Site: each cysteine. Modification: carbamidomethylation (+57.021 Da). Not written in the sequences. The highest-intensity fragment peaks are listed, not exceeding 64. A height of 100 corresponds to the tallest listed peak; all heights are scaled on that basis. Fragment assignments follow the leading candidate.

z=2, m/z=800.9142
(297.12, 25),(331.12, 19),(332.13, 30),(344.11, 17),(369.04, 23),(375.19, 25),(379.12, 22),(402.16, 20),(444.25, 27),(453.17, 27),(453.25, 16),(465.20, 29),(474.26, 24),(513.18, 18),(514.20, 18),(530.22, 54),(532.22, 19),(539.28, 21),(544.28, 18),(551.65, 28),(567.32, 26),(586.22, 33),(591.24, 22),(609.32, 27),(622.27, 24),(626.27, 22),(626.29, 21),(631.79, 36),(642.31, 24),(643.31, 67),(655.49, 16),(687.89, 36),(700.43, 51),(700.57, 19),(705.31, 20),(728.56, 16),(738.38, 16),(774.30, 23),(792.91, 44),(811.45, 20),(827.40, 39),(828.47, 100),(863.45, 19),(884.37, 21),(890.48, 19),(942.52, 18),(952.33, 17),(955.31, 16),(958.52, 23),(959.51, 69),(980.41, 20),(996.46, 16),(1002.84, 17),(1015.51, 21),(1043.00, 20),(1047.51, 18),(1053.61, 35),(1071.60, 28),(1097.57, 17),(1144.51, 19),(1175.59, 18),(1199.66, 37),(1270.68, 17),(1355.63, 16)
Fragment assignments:
331.12,b3+
375.19,y3+
402.16,b4+
474.26,y4+
513.18,b5-NH3+
530.22,b5+
626.27,b6-NH3+
643.31,b6+
700.43,y6+
811.45,y7-H2O+
884.37,b8-NH3+
958.52,y8+
996.46,b9-H2O+
1053.61,y9-H2O+
1071.60,y9+
1199.66,y10+
1270.68,y11+
Top hit: SENAQLEELLVAER
Match probability: 0.90
Alternatives: nothing close
Modified residues: none
Molecular formula: C67H113N19O26
Calculated monoisotopic mass: 1599.8104 Da
Error: +2.1 ppm
Share of listed intensity explained: 29%
Observed mass: 1599.814 Da

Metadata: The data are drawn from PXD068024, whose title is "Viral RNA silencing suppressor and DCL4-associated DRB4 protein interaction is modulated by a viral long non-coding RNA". The sample analysed here came from Nicotiana benthamiana. Sample details: material: leaf; treatment: TurboID-EYFP-p14 (bait); extract: streptavidin enrichment of biotinylated proteins; dose: 200 µM biotin; time: 40 h post-infiltration plus 6 h biotin; method: timsTOF Pro 2, DDA. Enzyme used for proteolysis: trypsin.